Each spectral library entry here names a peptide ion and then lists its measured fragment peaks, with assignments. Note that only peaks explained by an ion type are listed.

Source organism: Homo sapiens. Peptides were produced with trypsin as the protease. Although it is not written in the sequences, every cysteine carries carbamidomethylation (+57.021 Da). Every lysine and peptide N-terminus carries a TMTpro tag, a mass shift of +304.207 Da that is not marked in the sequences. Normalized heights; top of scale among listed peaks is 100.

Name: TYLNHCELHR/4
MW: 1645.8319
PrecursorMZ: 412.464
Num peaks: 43
136.075 100 Imm-Y
156.592 2 y2^2+
157.108 2 y1-18
158.092 6 y1-17
175.118 46 y1
224.113 3 int(NH-28)
251.149 4 int(LH)
252.108 15 int(NH)
262.084 3 int(CE-28)
290.079 4 int(CE)
294.166 3 y2-18
295.150 12 y2-17
298.096 6 int(HC)
305.213 32 cleaved tag
312.177 25 y2
349.157 2 y5-17^2+
357.670 2 y5^2+
365.192 2 int(LNH)
378.266 18 a1
380.192 2 int(ELH)
403.163 3 int(CEL)
406.261 66 b1
408.234 2 y3-17
409.127 3 int(HCE-18)
425.261 16 y3
426.199 6 y6^2+
427.138 4 int(HCE)
474.708 2 y7-17^2+
483.220 2 y7^2+
536.292 4 y4-18
540.222 5 int(HCEL)
541.329 10 a2
551.313 6 b2-18
554.303 19 y4
569.324 23 b2
682.406 3 b3
696.324 4 y5-18
697.306 5 y5-17
714.333 61 y5
796.450 7 b4
851.392 8 y6
948.407 2 y7-17
965.434 5 y7
Estimated confidence: confident